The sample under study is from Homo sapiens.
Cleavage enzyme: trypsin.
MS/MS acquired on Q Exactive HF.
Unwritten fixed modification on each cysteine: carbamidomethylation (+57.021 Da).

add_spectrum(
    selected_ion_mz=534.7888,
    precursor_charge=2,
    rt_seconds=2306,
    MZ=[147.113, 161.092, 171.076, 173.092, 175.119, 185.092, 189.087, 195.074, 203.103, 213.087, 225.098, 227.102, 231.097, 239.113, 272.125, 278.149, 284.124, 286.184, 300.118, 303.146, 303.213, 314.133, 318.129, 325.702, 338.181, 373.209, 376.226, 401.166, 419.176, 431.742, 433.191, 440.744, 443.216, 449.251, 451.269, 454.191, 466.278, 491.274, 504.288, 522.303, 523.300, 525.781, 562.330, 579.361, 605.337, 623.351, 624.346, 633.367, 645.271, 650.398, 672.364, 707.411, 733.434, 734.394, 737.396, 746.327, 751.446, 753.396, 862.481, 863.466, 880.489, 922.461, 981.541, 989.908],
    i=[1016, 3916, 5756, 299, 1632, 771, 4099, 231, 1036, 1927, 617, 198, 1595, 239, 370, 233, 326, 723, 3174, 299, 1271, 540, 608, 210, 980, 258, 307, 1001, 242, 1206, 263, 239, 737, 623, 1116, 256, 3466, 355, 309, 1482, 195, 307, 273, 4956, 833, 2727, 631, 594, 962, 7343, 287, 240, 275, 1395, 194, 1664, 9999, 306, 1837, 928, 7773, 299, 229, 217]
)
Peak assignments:
147.113  y1
303.213  y2
466.278  y3
579.361  y4
650.398  y5
325.702  y5++
751.446  y6
376.226  y6++
880.489  y7
440.744  y7++
981.541  y8
491.274  y8++
189.087  b2
318.129  b3
419.176  b4
922.461  b8
286.184  y2-NH3
449.251  y3-NH3
562.330  y4-NH3
633.367  y5-NH3
733.434  y6-H2O
862.481  y7-H2O
863.466  y7-NH3
431.742  y7-H2O++
171.076  b2-H2O
300.118  b3-H2O
401.166  b4-H2O
161.092  a2
525.781  prec-H2O++
173.092  TA internal
203.103  TE-CO internal
213.087  TE-H2O internal
231.097  TE internal
Likeliest peptide: STETALYRK [confident]
Formula: C46H77N13O16
Calculated mass: 1067.5611 Da
Protein: Peptidyl-prolyl cis-trans isomerase FKBP8 (FKBP8, Q14318)
Neutral mass: 1067.563 Da
Residues the ladder does not order: none